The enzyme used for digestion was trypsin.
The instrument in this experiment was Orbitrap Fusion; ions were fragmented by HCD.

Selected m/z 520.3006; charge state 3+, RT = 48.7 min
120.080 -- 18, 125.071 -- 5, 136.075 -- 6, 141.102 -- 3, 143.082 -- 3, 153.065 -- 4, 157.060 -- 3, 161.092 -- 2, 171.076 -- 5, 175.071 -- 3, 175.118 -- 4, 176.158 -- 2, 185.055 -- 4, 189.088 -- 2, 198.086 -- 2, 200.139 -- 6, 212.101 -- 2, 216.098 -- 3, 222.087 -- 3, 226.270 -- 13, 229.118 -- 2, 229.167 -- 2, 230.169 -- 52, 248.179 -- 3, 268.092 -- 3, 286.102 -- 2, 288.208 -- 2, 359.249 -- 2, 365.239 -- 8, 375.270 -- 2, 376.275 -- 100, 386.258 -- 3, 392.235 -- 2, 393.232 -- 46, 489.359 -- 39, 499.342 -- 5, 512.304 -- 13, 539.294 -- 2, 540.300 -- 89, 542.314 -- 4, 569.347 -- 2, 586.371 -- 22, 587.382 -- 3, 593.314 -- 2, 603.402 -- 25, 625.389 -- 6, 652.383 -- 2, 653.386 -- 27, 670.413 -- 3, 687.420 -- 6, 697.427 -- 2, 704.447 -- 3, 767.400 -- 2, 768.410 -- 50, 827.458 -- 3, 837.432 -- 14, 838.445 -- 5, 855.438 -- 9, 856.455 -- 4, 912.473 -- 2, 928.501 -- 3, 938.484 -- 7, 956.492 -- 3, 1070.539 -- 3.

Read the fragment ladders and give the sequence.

Precursor neutral mass is 1557.880 Da (m/z 520.3006, charge state 3+).

We read the y series from the C-terminus, starting from water plus a proton (19.018):
y1 376.275: +357.257 = K(+229.16)
y2 489.359: +113.084 = L/I
y3 603.402: +114.043 = N
y4 704.447: +101.045 = T
Final y -> MH+: 854.44 = a gap, left open

From a start of one proton (1.007), the b ions read from the N-terminal end:
b1 393.232: +392.225 = Y with the terminal +229.16
b2 540.300: +147.068 = F
b3 653.386: +113.086 = L/I
b4 768.410: +115.024 = D
b5 855.438: +87.028 = S
b6 956.492: +101.054 = T
b7 1070.539: +114.047 = N
What remains between the final b ion and the whole peptide (MH+, less water)? 470.34 = possibly K(+229.16) + L/I (order not shown)

Sequence matched: (tmt)-YFIDSTNLK(tmt) (theoretical mass 1557.881 Da). Note that the steps do not separate L from I.

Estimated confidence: 0.99
Peak annotations: 376.275 [y1], 540.300 [b2], 230.169 [tag ion], 768.410 [b4], 393.232 [b1], 489.359 [y2], 653.386 [b3], 603.402 [y3], 586.371 [y3-NH3], 120.080 [Imm-F], 837.432 [b5-H2O], 512.304 [a2], 855.438 [b5], 365.239 [a1], 938.484 [b6-H2O], 625.389 [a3], 136.075 [Imm-Y], 687.420 [y4-NH3], 171.076 [internal ST-H2O], 216.098 [internal TN], 956.492 [b6], 704.447 [y4], 1070.539 [b7], 161.092 [internal ST-CO], 198.086 [internal TN-H2O], 189.088 [internal ST], 359.249 [y1-NH3], 229.118 [internal ID]